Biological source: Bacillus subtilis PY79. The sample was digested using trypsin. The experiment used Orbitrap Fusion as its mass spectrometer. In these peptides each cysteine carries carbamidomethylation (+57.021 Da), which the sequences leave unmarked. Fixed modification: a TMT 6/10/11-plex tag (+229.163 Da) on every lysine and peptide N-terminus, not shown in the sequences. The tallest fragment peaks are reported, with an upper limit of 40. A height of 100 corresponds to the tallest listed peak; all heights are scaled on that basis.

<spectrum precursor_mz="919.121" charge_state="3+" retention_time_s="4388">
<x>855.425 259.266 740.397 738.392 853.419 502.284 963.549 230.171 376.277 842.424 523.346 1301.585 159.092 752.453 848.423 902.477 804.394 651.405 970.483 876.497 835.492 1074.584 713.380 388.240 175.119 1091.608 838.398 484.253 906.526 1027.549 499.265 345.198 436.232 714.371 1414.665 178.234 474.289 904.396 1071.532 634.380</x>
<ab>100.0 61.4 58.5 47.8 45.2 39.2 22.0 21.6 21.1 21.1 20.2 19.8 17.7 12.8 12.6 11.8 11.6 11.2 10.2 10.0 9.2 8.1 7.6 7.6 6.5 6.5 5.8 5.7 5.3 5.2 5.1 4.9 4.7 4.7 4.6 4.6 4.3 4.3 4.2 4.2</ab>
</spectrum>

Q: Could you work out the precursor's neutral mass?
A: Neutral mass = 3 × (m/z − 1.00728) = 2754.341 Da.

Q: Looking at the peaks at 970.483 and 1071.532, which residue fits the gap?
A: Gap 101.049: threonine (T), residue mass 101.048.

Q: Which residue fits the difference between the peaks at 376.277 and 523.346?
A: The gap amounts to 147.069; the matching residue is phenylalanine (F) at residue mass 147.068.

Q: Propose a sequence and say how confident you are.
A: SANPNEQTDDLWQGAM[+15.9949]TQFK
Confidence: high, 99%
Close rivals: -

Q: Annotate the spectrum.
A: 159.092 [immonium W], 230.171 [tag ion], 376.277 [y1], 388.240 [b2], 474.289 [a3], 502.284 [b3], 523.346 [y2], 634.380 [y3-NH3], 651.405 [y3], 713.380 [b5], 752.453 [y4], 835.492 [y5-CH4SO], 842.424 [b6], 906.526 [y6-CH4SO], 963.549 [y7-CH4SO], 970.483 [b7], 1027.549 [y7], 1071.532 [b8], 1091.608 [y8-CH4SO], 1301.585 [b10], 1414.665 [b11]

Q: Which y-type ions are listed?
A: y1, y2, y3, y4 and y7.

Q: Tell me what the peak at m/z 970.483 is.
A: m/z 970.483 is labelled b7, which refers to the first 7 residues (SANPNEQ), charge 1+.

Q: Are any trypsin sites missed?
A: Count: 0.